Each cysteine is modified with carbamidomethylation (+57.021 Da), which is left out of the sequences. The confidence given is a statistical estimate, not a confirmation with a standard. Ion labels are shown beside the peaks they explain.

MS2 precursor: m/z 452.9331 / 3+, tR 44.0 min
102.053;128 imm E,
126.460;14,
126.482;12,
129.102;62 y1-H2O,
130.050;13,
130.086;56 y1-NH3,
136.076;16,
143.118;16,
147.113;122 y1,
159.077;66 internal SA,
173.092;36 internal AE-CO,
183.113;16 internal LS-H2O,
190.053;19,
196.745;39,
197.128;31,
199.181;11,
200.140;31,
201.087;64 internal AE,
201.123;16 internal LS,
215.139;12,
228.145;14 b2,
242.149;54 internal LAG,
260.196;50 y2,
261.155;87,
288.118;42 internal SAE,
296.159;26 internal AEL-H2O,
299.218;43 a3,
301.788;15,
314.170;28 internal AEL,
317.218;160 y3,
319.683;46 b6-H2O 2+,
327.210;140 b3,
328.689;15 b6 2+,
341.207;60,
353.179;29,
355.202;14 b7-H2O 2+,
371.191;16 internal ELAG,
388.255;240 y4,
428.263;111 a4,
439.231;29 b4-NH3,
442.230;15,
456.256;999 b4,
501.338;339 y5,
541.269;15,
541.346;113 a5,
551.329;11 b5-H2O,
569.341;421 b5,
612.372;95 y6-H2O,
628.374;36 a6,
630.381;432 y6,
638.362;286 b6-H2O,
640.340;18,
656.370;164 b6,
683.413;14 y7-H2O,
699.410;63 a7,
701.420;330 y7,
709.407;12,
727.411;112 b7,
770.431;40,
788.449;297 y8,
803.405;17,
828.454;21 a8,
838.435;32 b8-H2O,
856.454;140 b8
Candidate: RAVELSAELAGLK [0.99]
Modifications: none | Elemental formula: C59H105N17O19 | Calculated monoisotopic mass: 1355.7773 Da | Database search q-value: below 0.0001 | Order not shown by the fragments: R1-A2
Likely co-fragmented peptide: NIVDLYVADHAK, charge 3, m/z 453.24; its peaks: b4 442.230, y5 541.269, y6 640.340, y7 803.405

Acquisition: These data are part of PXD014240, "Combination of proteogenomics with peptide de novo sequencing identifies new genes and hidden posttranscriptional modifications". The sample derives from Sordaria macrospora. Experimental condition: strain: R19027 (wild type); genotype: wild type; genome: PRJNA391581; material: mycelium; time: 7 days; medium: BMM liquid medium; method: trypsin digestion, pH 8. Digested with trypsin.